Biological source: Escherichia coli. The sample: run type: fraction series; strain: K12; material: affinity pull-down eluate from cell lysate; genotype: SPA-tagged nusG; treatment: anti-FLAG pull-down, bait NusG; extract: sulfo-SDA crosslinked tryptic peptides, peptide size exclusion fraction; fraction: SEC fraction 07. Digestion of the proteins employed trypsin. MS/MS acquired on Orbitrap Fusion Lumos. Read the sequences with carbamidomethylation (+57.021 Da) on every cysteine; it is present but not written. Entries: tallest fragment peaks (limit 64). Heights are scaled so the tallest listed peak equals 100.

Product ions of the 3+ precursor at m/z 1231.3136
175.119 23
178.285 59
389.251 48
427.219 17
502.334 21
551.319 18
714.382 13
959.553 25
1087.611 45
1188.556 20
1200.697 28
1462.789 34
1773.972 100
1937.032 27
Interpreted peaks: 175.119 = y1, 389.251 = y3, 502.334 = y4, 959.553 = y8, 1087.611 = y9, 1200.697 = y10, 1462.789 = y12, 1773.972 = y15, 1937.032 = y16, 1188.556 = b11-NH3, 427.219 = internal PTLD, 551.319 = internal PSPGVI
Match: AIENLTQGNYTPSPGVIYPTLDFLQEQSLITIR (90%)
PTMs: none | Elemental formula: C167H263N41O53 | Error: +1.2 ppm | Explained intensity: 85% | Bond coverage: 9 of 32 | Protein: Transcriptional regulator YqjI (yqjI, P64588) | Location: 84-116 | Taxon: Escherichia coli | Order not fixed by the main ion series: A1-I17, P19-L21, D22-F23, E26-L29, T31-I32